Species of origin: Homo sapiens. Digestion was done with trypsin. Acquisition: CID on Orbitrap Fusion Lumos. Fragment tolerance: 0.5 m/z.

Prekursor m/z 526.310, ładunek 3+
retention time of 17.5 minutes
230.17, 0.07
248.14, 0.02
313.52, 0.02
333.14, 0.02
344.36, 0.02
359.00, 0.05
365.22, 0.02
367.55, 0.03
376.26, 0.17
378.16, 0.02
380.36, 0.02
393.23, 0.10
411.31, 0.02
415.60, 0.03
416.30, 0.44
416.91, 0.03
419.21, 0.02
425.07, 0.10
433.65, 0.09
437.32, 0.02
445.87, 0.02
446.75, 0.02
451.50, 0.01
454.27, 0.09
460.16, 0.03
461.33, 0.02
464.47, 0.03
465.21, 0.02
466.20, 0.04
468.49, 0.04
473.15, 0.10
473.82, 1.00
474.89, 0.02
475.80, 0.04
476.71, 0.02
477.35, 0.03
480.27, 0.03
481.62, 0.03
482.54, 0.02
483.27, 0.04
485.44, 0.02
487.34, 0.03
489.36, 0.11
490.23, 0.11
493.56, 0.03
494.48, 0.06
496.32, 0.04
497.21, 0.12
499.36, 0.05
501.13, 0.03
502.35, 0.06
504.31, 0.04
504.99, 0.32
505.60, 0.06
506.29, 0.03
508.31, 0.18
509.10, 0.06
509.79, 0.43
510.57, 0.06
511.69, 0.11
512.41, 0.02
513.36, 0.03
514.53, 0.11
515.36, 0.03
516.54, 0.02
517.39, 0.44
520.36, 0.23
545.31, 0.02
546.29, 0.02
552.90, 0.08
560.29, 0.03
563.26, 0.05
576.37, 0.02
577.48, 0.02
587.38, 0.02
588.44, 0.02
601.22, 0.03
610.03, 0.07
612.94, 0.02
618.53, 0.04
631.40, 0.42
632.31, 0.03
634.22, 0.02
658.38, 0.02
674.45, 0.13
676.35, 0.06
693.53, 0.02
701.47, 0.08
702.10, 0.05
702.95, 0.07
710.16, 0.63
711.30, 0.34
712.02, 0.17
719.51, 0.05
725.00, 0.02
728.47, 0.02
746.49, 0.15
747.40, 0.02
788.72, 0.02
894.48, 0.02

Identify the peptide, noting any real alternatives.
{"[TMT6plex]-EK[TMT6plex]DDTGPK[TMT6plex]": "95%"}

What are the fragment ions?
376.26 (y1), 473.15 (y2), 631.40 (y4), 746.49 (y5), 416.30 (b3++), 473.82 (b4++), 520.36 (parent-H2O+++), 632.31 (y4 M+1), 747.40 (y5 M+1)

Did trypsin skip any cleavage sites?
Yes: after K2 (1 in all).

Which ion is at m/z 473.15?
The identity of the m/z 473.15 peak is y2: the last 2 residues (PK), charge 1+.

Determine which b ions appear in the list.
b3 and b4.

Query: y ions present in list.
y1, y2, y4 and y5.